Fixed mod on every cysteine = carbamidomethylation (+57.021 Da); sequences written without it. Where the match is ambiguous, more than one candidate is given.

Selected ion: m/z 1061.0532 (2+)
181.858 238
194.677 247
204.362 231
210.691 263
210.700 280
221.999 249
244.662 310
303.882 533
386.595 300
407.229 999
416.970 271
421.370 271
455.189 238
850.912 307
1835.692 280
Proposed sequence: (pyro)-QTNQPLLHNVEGTLSVPYK [0.60]
Ions assigned: 407.23 (y3) | 455.19 (b4)

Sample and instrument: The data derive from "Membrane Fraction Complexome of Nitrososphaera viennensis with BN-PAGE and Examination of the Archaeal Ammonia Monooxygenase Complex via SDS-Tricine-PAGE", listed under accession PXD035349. Organism: Nitrososphaera viennensis EN76. For digestion, trypsin was used. MS/MS acquired on Q Exactive HF. Charge deconvolution was applied to those fragments whose charge was readable.